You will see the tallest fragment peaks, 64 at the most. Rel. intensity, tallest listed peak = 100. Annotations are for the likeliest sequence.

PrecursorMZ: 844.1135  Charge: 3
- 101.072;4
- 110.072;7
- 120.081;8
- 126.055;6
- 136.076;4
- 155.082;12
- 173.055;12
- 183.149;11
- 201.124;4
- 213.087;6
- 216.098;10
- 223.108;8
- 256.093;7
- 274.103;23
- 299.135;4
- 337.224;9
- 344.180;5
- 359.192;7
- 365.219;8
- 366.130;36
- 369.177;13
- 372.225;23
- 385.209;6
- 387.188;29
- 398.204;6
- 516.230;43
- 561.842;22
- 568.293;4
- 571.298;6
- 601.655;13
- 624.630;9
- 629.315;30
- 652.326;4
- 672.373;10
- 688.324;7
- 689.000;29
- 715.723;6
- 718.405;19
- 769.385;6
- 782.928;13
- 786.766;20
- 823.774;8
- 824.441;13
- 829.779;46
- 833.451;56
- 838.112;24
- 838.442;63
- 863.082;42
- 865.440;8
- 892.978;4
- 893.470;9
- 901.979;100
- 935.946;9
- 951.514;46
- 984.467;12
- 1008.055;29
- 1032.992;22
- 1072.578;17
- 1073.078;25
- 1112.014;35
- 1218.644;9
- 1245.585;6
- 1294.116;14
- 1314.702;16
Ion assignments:
ion	m/z
y10^2	561.842
y13^2 +PTD	718.405
y14^2 +E	782.928
y15^2 +T	833.451
y16^2 +H	901.979
y17^2 +V	951.514
y18^2 +L	1008.055
y19^2 +E	1072.578
y21^3 +TI	786.766
b1 +[+43.0058]-E	173.055
b2 +T	274.103
b3 +I	387.188
b4 +E	516.230
b5 +L	629.315
b7 +VH	865.440
y15-18^2	824.441
y16-18^2	892.978
y16-17^2	893.470
b2-18	256.093
b3-18	369.177
a3	359.192
precursor-18^3	838.112
precursor-17^3	838.442
internal TIE	344.180
Q immonium	101.072
H immonium	110.072
y19^2 13C	1073.078
Candidates:
1. [+43.0058]-ETIELVHTEPTDVAQLPSRVPR, probability 90%
Modified residues: carbamylation on the N-terminus
Chemical formula: C109H180N32O37
Error: -0.0 ppm
Intensity explained: 58%
Species: Homo sapiens
Stretches of unproven order: P10-D12, V13-R22

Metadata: Sample source (organism): Homo sapiens. Experimental condition: material: cells; strain: 143B.TK- and its rho0 derivative (mixed); method: SILAC labelling, Q Exactive; silac mix: rho0 cells versus parental 143B.TK- cells. enzyme=trypsin. Ions fragmented via HCD.